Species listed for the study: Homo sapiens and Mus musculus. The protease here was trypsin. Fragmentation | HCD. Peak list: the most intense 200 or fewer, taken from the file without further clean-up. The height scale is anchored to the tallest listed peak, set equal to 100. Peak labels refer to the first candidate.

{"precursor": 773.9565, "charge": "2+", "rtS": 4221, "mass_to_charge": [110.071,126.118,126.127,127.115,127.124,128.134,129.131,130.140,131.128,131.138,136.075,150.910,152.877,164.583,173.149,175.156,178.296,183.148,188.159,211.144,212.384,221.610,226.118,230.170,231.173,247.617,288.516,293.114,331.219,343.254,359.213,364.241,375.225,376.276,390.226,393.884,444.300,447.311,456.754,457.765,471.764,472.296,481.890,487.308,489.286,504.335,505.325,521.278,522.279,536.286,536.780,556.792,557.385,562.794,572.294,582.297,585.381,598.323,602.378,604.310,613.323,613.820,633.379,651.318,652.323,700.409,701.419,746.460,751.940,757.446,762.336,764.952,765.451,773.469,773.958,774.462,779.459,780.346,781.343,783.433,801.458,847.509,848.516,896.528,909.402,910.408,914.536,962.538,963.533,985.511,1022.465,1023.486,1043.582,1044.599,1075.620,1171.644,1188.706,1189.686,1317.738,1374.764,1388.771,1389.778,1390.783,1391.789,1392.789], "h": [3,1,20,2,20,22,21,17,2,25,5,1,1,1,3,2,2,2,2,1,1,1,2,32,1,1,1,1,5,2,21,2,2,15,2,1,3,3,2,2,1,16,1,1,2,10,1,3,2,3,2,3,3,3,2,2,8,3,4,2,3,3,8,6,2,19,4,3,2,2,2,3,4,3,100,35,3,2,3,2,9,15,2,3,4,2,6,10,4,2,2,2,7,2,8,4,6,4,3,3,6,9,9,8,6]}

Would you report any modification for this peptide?
Yes. Reportable: a TMT 6/10/11-plex tag on the N-terminus and a TMT 6/10/11-plex tag on K9.

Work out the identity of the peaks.
* 376.28 = y1
* 504.34 = y2
* 633.38 = y3
* 746.46 = y4
* 847.51 = y5
* 962.54 = y6
* 1075.62 = y7
* 1188.71 = y8
* 359.21 = b1
* 472.30 = b2
* 585.38 = b3
* 700.41 = b4
* 801.46 = b5
* 914.54 = b6
* 1043.58 = b7
* 1171.64 = b8
* 487.31 = y2-NH3
* 896.53 = b6-H2O
* 331.22 = a1
* 444.30 = a2
* 557.39 = a3
* 764.95 = precursor-H2O++
* 765.45 = precursor-NH3++
* 773.96 = precursor++
* 230.17 = intact tag
* 126.12 = reporter ion
* 126.13 = reporter ion
* 127.12 = reporter ion
* 128.13 = reporter ion
* 129.13 = reporter ion
* 130.14 = reporter ion
* 131.14 = reporter ion
* 231.17 = intact tag isotope
* 774.46 = precursor++ isotope
* 848.52 = y5 isotope

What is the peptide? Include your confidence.
[TMT6plex]-ELIDTLEQK[TMT6plex]
Confidence: 0.99
Also possible: none

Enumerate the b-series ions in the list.
b1, b2, b3, b4, b5, b6, b7 and b8.

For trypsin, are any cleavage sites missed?
None present.

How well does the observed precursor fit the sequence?
From the calculated m/z, 773.9583, an error of -2.3 ppm follows.

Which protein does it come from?
Tripartite motif-containing protein 59 (Trim59, Q922Y2, Mus musculus), residues 191 to 199.